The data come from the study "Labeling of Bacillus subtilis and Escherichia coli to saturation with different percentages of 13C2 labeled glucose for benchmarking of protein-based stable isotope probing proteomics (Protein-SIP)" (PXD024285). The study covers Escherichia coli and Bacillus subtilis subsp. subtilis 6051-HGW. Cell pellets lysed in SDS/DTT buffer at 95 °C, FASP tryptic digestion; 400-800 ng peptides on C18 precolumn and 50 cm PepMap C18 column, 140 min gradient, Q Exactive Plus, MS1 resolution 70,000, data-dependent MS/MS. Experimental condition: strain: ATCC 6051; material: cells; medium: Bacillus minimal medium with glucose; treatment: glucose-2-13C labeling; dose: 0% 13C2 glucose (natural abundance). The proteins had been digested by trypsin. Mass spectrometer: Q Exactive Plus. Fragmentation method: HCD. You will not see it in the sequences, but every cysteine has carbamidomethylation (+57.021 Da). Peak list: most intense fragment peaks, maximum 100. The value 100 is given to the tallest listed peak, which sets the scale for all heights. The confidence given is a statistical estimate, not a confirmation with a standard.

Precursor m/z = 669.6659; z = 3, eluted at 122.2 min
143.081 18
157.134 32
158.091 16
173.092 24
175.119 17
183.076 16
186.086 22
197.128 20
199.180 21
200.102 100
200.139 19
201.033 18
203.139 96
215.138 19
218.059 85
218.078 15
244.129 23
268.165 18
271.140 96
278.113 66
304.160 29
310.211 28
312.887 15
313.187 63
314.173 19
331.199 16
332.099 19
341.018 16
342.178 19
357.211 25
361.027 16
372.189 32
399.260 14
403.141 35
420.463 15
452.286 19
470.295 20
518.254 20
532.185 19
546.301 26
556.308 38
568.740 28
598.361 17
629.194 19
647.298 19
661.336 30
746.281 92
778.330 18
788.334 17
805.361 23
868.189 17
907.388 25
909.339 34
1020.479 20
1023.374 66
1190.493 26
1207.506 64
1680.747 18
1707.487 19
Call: GCNAEDVYNLALITAAQAL
Confidence: 99%
Elemental formula: C86H139N23O30S; Calculated mass: 2005.9779 Da; Bond coverage: 10 of 18; From protein: Phosphate acetyltransferase (pta, P39646); Position in protein: 305-323; Organism: Bacillus subtilis; Observed mass: 2005.976 Da
Peak annotations:
- y2, 203.139
- y3, 331.199
- b2, 218.059
- b3, 332.099
- b4, 403.141
- b5, 532.185
- b7, 746.281
- b8, 909.339
- b9, 1023.374
- b11, 1207.506
- y3-H2O, 313.187
- y3-NH3, 314.173
- y6-H2O, 556.308
- b6-H2O, 629.194
- b11-NH3, 1190.493
- int. TAA, 244.129
- int. AAQ, 271.140
- int. AAQA, 342.178
- int. ITAA, 357.211
- int. TAAQ, 372.189
- int. ALIT, 399.260